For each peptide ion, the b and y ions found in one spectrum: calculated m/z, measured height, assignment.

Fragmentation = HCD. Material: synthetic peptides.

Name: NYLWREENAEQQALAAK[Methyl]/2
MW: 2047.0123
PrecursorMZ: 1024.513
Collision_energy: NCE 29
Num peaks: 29
161.128 609 y1
232.166 719 y2
278.114 140 b2
303.203 649 y3
391.198 300 b3
416.287 470 y4
487.324 300 y5
615.382 90 y6
717.326 150 b11²⁺
733.378 140 b5
743.441 430 y7
781.355 450 b12²⁺
816.874 999 b13²⁺
829.418 100 y14²⁺
862.421 110 b6
908.934 170 b15²⁺
943.521 160 y9
991.463 500 b7
1057.564 440 y10
1105.506 120 b8
1176.543 110 b9
1305.586 629 b10
1315.649 150 y12
1433.644 160 b11
1561.703 110 b12
1632.740 150 b13
1745.824 300 b14
1816.861 150 b15
1887.898 160 b16

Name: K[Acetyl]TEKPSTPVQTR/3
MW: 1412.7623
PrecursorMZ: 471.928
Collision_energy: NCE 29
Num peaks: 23
175.119 40 y1
272.160 120 b2
276.167 50 y2
300.677 639 y5²⁺
313.679 40 b5²⁺
351.201 30 y6²⁺
357.195 20 b6²⁺
401.203 90 b3
404.225 410 y3
407.719 50 b7²⁺
443.243 40 y8²⁺
456.245 40 b8²⁺
503.294 290 y4
507.291 40 y9²⁺
529.298 50 b4
571.812 20 y10²⁺
600.346 999 y5
622.336 60 y11²⁺
701.394 40 y6
713.383 50 b6
788.426 40 y7
814.430 140 b7
885.479 140 y8

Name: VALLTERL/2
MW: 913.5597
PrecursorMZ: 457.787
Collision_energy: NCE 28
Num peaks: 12
132.102 20 y1
171.113 569 b2
284.197 280 b3
288.203 40 y2
316.192 20 y5²⁺
372.734 40 y6²⁺
397.281 10 b4
417.246 100 y3
518.293 989 y4
631.377 949 y5
744.461 999 y6
815.499 490 y7

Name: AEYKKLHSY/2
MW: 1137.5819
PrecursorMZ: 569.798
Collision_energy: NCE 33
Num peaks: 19
182.081 250 y1
201.087 659 b2
269.113 579 y2
364.150 90 b3
388.227 230 y6²⁺
406.172 480 y3
435.745 509 b7²⁺
469.758 999 y7²⁺
479.261 400 b8²⁺
492.245 40 b4
519.256 220 y4
534.280 190 y8²⁺
620.340 80 b5
647.351 589 y5
733.424 140 b6
775.446 500 y6
870.483 260 b7
938.509 529 y7
957.515 30 b8

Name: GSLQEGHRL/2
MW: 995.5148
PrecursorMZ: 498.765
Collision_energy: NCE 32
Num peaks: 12
145.061 60 b2
258.145 40 b3
288.203 160 y2
370.196 120 y6²⁺
425.262 100 y3
426.738 190 y7²⁺
433.217 70 b8²⁺
470.254 110 y8²⁺
482.283 619 y4
611.326 999 y5
739.385 909 y6
852.469 150 y7